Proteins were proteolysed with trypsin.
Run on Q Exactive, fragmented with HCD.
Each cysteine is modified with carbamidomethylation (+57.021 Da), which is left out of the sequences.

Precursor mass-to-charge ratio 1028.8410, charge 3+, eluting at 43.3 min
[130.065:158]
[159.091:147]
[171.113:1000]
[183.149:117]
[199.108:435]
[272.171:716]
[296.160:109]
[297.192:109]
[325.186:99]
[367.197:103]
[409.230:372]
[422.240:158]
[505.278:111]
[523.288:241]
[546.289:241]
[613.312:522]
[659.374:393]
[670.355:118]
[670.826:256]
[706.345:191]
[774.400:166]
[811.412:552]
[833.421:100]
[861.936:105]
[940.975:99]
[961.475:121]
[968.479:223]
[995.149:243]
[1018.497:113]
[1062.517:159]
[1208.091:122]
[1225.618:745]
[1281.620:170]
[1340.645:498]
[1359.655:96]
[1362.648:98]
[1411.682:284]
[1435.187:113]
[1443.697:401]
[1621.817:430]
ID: TPPAGVFYQGWSATPIAN(deam)GSLGHDIHHPR, 0.99
Mods: deamidation on N18 | Monoisotopic mass: 3083.5002 Da | Bonds covered: 20 of 28 | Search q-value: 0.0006
Peaks accounted for: immonium W 159.091, a2+ 171.113, b2+ 199.108, y2+ 272.171, b3+ 296.160, int PAGV 325.186, b4+ 367.197, y3+ 409.230, int PPAGV 422.240, b6-H2O+ 505.278, b6+ 523.288, y4+ 546.289, y11++ 613.312, y5+ 659.374, b7+ 670.355, y12++ 670.826, y13++ 706.345, y6+ 774.400, y15++ 811.412, b8+ 833.421, y16++ 861.936, y18++ 940.975, b9+ 961.475, y8+ 968.479, b10+ 1018.497, y20++ 1062.517, y22++ 1208.091, y11+ 1225.618, y23++ 1281.620, y12+ 1340.645, y25++ 1359.655, b13+ 1362.648, y13+ 1411.682, y27-NH3++ 1435.187, y27++ 1443.697, y15+ 1621.817